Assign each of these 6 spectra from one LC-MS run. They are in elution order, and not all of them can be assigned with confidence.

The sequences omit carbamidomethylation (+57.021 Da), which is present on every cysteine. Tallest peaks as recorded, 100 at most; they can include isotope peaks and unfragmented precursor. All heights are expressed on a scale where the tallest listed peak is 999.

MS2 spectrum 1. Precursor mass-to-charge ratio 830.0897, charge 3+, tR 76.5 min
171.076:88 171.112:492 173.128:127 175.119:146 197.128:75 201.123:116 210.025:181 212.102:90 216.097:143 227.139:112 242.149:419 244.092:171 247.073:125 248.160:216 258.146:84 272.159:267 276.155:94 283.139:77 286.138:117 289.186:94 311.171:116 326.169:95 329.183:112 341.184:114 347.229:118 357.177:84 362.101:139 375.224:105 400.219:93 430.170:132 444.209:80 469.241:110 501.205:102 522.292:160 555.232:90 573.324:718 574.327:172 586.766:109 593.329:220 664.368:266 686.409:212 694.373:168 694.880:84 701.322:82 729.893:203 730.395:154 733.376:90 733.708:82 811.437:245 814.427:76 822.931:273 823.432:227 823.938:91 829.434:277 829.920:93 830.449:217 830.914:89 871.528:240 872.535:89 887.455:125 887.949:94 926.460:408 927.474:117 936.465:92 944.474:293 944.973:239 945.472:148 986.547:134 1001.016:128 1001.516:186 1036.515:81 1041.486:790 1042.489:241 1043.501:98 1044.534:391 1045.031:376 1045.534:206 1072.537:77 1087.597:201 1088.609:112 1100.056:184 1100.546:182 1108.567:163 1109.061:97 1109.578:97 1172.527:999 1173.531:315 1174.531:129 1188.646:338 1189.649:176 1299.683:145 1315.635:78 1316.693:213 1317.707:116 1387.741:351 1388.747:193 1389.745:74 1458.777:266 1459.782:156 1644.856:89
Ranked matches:
  SALQSINEWAAQTTDGKLPEVTK as its M+1 isotope 0.90
Chemical formula: C108H175N29O38
Backbone bonds with an ion: 17 of 22
Matched peaks: y2 = 248.16; y3 = 347.23; y5 = 573.32; y6 = 686.41; y8 = 871.53; y9 = 986.55; y10 = 1087.60; y11 = 1188.65; y12 = 1316.69; y13 = 1387.74; y13++ = 694.37; y14 = 1458.78; y14++ = 729.89; y15 = 1644.86; y15++ = 822.93; y16++ = 887.46; y17++ = 944.47; y18++ = 1001.02; y19++ = 1044.53; y20++ = 1108.57; b3 = 272.16; b4 = 400.22; y12-NH3 = 1299.68; y15-NH3++ = 814.43; y20-NH3++ = 1100.06; b5-H2O = 469.24; SI-CO internal = 173.13; SI internal = 201.12; QS internal = 216.10; LQ internal = 242.15; NE internal = 244.09; LQS-H2O internal = 311.17; PEV internal = 326.17; LQS internal = 329.18; INE internal = 357.18; NEW internal = 430.17; SINE internal = 444.21; NEWA internal = 501.21; y5 M+1 = 574.33; y13++ M+1 = 694.88; y14++ M+1 = 730.40; y15++ M+1 = 823.43; y15++ M+2 = 823.94; y8 M+1 = 872.54; y17++ M+1 = 944.97; y17++ M+2 = 945.47; y18++ M+1 = 1001.52; y19++ M+1 = 1045.03; y19++ M+2 = 1045.53; y10 M+1 = 1088.61; y20++ M+1 = 1109.06; y11 M+1 = 1189.65; y12 M+1 = 1317.71; y13 M+1 = 1388.75; y13 M+2 = 1389.75; y14 M+1 = 1459.78

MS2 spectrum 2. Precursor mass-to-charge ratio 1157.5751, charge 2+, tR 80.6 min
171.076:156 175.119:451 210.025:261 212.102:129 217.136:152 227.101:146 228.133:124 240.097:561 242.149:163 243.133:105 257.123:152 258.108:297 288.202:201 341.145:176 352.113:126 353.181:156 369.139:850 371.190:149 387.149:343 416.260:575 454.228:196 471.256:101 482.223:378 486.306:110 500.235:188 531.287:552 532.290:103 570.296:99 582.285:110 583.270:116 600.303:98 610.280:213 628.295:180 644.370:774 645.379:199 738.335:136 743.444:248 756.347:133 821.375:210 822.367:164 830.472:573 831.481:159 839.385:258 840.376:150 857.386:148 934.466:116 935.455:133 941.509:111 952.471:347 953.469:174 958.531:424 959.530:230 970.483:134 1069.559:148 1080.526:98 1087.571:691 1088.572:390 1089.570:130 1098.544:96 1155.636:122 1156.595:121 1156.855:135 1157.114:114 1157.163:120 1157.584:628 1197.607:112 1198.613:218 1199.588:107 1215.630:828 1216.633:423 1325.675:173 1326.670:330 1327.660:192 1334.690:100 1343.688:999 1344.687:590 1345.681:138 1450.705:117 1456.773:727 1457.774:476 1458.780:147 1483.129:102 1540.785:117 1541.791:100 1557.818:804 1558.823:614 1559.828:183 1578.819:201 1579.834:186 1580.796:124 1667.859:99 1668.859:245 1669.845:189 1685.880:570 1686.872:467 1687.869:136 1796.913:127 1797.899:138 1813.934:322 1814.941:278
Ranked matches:
  EQELQQTLQQEQSVLDQLR as its M+1 isotope 0.90
Chemical formula: C96H161N29O37
Backbone bonds with an ion: 17 of 18
Matched peaks: y1 = 175.12; y2 = 288.20; y3 = 416.26; y4 = 531.29; y5 = 644.37; y6 = 743.44; y7 = 830.47; y8 = 958.53; y9 = 1087.57; y10 = 1215.63; y11 = 1343.69; y12 = 1456.77; y13 = 1557.82; y14 = 1685.88; y15 = 1813.93; b2 = 258.11; b3 = 387.15; b4 = 500.24; b5 = 628.30; b6 = 756.35; b8 = 970.48; b9 = 1098.54; y8-NH3 = 941.51; y9-H2O = 1069.56; y10-NH3 = 1198.61; y11-H2O = 1325.68; y11-NH3 = 1326.67; y13-NH3 = 1540.79; y14-H2O = 1667.86; y14-NH3 = 1668.86; y15-NH3 = 1796.91; b2-H2O = 240.10; b3-H2O = 369.14; b4-H2O = 482.22; b5-H2O = 610.28; b6-H2O = 738.34; b7-H2O = 839.39; b7-NH3 = 840.38; b8-H2O = 952.47; b9-H2O = 1080.53; LQ internal = 242.15; EL internal = 243.13; QQ internal = 257.12; QEL-H2O internal = 353.18; QEL internal = 371.19; LQQT internal = 471.26; y4 M+1 = 532.29; y5 M+1 = 645.38; y7 M+1 = 831.48; b8-H2O M+1 = 953.47; y8 M+1 = 959.53; y9 M+1 = 1088.57; y9 M+2 = 1089.57; y10 M+1 = 1216.63; y11 M+1 = 1344.69; y11 M+2 = 1345.68; y12 M+1 = 1457.77; y12 M+2 = 1458.78; y13-NH3 M+1 = 1541.79; y13 M+1 = 1558.82; y13 M+2 = 1559.83; y14 M+1 = 1686.87; y14 M+2 = 1687.87; y15 M+1 = 1814.94

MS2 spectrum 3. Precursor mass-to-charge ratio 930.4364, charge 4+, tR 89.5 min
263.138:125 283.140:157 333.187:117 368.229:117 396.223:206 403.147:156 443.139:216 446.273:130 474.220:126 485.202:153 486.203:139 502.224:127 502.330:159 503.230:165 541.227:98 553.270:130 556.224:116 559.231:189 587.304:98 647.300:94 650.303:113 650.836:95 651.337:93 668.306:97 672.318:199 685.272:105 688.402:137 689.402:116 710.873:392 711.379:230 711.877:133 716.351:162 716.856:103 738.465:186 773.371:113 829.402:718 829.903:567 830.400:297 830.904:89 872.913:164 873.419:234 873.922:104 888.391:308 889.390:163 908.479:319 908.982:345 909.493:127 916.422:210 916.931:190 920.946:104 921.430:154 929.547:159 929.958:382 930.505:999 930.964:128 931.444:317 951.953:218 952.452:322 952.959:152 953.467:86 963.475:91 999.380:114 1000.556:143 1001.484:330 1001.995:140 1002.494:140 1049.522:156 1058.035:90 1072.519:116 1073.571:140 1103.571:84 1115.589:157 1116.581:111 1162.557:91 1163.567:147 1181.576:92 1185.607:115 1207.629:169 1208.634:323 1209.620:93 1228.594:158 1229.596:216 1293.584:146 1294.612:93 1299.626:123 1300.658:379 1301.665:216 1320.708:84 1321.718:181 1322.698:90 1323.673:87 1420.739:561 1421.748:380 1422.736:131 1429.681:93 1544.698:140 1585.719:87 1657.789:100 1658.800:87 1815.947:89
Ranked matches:
  ETDDLEQ(+0.98)WISEKELVASSPEMGQDFDHVTLLR 0.65
  ETDDLEQWISEKELVASSPEMGQDFDHVTLLR as its M+1 isotope 0.35
The 1 Da shift has two readings: isotope or deamidation.
Matched peaks (first sequence): y4 = 502.33; y6 = 738.47; y8 = 1000.56; y9 = 1115.59; y11 = 1300.66; y11++ = 650.84; y12++ = 716.35; y14 = 1657.79; y14++ = 829.40; y14+++ = 553.27; y15++ = 872.91; y16++ = 916.42; y17++ = 951.95; y18++ = 1001.48; y19++ = 1058.04; y23++ = 1294.61; y30+++ = 1163.57; y19-NH3++ = 1049.52; b4-H2O = 443.14; b5-H2O = 556.22; b6-H2O = 685.27; b23-H2O++ = 1293.58; SEKE internal = 474.22; y11++ M+1 = 651.34; y12++ M+1 = 716.86; y14++ M+1 = 829.90; y14++ M+2 = 830.40; y14++ M+3 = 830.90; y15++ M+1 = 873.42; y15++ M+2 = 873.92; y16++ M+1 = 916.93; y17++ M+1 = 952.45; y17++ M+2 = 952.96; y17++ M+3 = 953.47; y11 M+1 = 1301.67; y14 M+1 = 1658.80

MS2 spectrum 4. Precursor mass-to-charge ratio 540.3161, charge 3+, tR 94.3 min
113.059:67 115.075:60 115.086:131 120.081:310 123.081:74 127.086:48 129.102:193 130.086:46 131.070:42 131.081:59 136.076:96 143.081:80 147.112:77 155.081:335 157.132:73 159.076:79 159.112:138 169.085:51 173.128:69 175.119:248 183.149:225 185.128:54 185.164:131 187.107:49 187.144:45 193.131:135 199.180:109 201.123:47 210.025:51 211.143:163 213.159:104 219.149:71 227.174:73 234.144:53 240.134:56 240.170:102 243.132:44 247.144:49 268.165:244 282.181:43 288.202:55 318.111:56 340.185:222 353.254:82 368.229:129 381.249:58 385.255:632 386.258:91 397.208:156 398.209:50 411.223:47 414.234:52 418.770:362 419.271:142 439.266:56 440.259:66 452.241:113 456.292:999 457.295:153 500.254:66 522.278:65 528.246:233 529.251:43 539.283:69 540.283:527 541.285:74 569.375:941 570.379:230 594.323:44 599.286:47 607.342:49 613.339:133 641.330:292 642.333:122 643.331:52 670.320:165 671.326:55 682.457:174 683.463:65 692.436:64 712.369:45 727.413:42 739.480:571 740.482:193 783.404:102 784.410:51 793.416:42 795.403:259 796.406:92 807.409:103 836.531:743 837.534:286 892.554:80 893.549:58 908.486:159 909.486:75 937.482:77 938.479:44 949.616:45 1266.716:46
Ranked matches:
  AAPLQ(+0.98)GMLPGLLAPLR 0.99
Chemical formula: C74H127N19O19S
Backbone bonds with an ion: 12 of 15
Matched peaks: y1 = 175.12; y2 = 288.20; y3 = 385.26; y3++ = 193.13; y4 = 456.29; y5 = 569.38; y6 = 682.46; y7 = 739.48; y8 = 836.53; y8++ = 418.77; y9 = 949.62; y12 = 1266.72; b2 = 143.08; b3 = 240.13; b7 = 670.32; b8 = 783.40; b10 = 937.48; y3-NH3 = 368.23; y4-NH3 = 439.27; a2 = 115.09; a10 = 909.49; PG-CO internal = 127.09; PG internal = 155.08; LA-CO internal = 157.13; PL-CO internal = 183.15; LA internal = 185.13; LL-CO internal = 199.18; PL internal = 211.14; LL internal = 227.17; LQ(+0.98) internal = 243.13; LPG internal = 268.17; APL internal = 282.18; Q(+0.98)GM internal = 318.11; PLQ(+0.98) internal = 340.19; LPGL internal = 381.25; PLQ(+0.98)G internal = 397.21; APLQ(+0.98) internal = 411.22; PLQ(+0.98)GM internal = 528.25; PLQ(+0.98)GML internal = 641.33; y3 M+1 = 386.26; PLQ(+0.98)G internal M+1 = 398.21; y8++ M+1 = 419.27; y4 M+1 = 457.30; PLQ(+0.98)GM internal M+1 = 529.25; y5 M+1 = 570.38; PLQ(+0.98)GML internal M+1 = 642.33; PLQ(+0.98)GML internal M+2 = 643.33; b7 M+1 = 671.33; y6 M+1 = 683.46; y7 M+1 = 740.48; b8 M+1 = 784.41; y8 M+1 = 837.53; b10 M+1 = 938.48

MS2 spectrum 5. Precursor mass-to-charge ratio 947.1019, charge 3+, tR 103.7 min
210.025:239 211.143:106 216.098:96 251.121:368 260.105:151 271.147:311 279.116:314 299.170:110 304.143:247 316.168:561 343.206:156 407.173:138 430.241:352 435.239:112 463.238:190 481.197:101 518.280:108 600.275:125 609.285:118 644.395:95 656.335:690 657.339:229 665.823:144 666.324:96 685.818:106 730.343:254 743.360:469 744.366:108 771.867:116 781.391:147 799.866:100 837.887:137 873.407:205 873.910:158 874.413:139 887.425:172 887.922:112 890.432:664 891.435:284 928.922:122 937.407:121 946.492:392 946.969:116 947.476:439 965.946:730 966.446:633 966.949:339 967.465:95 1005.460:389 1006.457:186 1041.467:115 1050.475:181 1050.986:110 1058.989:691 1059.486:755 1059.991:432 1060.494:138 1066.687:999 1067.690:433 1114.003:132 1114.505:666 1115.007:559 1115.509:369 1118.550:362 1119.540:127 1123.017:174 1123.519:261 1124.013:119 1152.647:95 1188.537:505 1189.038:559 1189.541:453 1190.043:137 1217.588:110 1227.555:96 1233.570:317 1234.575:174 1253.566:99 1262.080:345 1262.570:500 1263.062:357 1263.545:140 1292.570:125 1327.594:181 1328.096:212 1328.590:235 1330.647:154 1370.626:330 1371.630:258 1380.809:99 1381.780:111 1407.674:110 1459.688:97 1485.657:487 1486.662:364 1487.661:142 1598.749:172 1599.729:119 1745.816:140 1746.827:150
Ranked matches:
  ALMFMQWGQFIDHDLDFSPESPAR as its M+1 isotope 0.90
Chemical formula: C129H184N32O37S2
Backbone bonds with an ion: 18 of 23
Matched peaks: y3 = 343.21; y4 = 430.24; y6 = 656.34; y7 = 743.36; y8 = 890.43; y9 = 1005.46; y10 = 1118.55; y11 = 1233.57; y12 = 1370.63; y12++ = 685.82; y13 = 1485.66; y14 = 1598.75; y14++ = 799.87; y15 = 1745.82; y15++ = 873.41; y17++ = 965.95; y18++ = 1058.99; y19++ = 1123.02; y20++ = 1188.54; y21++ = 1262.08; y22++ = 1327.59; b3 = 316.17; b4 = 463.24; y16-NH3++ = 928.92; y18-NH3++ = 1050.48; y19-H2O++ = 1114.00; y19-NH3++ = 1114.51; y21-NH3++ = 1253.57; a4 = 435.24; MF-CO internal = 251.12; MQ internal = 260.11; MF internal = 279.12; FMQ internal = 407.17; y6 M+1 = 657.34; y7 M+1 = 744.37; y15++ M+1 = 873.91; y15++ M+2 = 874.41; y8 M+1 = 891.44; y17++ M+1 = 966.45; y17++ M+2 = 966.95; y9 M+1 = 1006.46; y18++ M+1 = 1059.49; y18++ M+2 = 1059.99; y18++ M+3 = 1060.49; y19-NH3++ M+1 = 1115.01; y19-NH3++ M+2 = 1115.51; y19++ M+1 = 1123.52; y19++ M+2 = 1124.01; y20++ M+1 = 1189.04; y20++ M+2 = 1189.54; y20++ M+3 = 1190.04; y11 M+1 = 1234.58; y22++ M+1 = 1328.10; y22++ M+2 = 1328.59; y12 M+1 = 1371.63; y13 M+1 = 1486.66; y13 M+2 = 1487.66; y15 M+1 = 1746.83

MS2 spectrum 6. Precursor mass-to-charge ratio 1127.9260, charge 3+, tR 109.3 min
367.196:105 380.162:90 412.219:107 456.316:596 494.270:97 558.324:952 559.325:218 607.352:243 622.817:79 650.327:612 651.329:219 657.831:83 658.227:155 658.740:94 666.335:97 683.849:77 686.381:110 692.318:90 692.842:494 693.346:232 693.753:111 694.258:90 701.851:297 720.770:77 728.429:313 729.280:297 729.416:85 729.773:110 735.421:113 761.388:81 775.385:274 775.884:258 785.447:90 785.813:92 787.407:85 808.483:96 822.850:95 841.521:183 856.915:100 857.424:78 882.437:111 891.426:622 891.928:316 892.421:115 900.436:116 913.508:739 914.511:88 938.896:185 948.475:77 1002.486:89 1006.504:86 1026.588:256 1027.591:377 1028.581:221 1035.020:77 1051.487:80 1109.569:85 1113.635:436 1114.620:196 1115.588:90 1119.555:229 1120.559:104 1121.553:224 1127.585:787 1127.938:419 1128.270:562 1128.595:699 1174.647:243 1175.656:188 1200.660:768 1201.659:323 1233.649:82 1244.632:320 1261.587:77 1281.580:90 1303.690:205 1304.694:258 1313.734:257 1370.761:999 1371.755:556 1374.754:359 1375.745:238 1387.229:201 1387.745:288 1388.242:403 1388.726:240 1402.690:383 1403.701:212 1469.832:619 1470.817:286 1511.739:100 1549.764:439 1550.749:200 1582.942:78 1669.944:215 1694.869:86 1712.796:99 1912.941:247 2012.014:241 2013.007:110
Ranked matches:
  ASLDRPFTNLESAFYSIVGLSSLGAQVPDAKK 0.99
Chemical formula: C152H241N39O48
Backbone bonds with an ion: 18 of 31
Matched peaks: y5 = 558.32; y7 = 785.45; y9 = 913.51; y10 = 1026.59; y11 = 1113.64; y12 = 1200.66; y13 = 1313.73; y14 = 1370.76; y15 = 1469.83; y15++ = 735.42; y16 = 1582.94; y17 = 1669.94; b7 = 787.41; b9 = 1002.49; b10 = 1115.59; b11 = 1244.63; b11++ = 622.82; b12++ = 666.34; b13 = 1402.69; b13++ = 701.85; b14 = 1549.76; b14++ = 775.39; b15 = 1712.80; b15++ = 856.92; b16++ = 900.44; b17 = 1912.94; b18 = 2012.01; b18++ = 1006.50; b19++ = 1035.02; b12-NH3++ = 657.83; b13-H2O++ = 692.84; b16-H2O++ = 891.43; b17-NH3++ = 948.48; PDAK internal = 412.22; y5 M+1 = 559.33; b13-H2O++ M+1 = 693.35; b14++ M+1 = 775.88; b15++ M+1 = 857.42; b16-H2O++ M+1 = 891.93; y9 M+1 = 914.51; y12 M+1 = 1201.66; y14 M+1 = 1371.76; b13 M+1 = 1403.70; b18 M+1 = 2013.01

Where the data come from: Source organism: Homo sapiens. The sample: material: lung tissue; clinical group: adjacent non-malignant lung tissue; method: nanoLC-MS/MS, Q Exactive Plus, data-dependent, label-free. The peptides result from digestion with trypsin. Fragment ions were generated by HCD.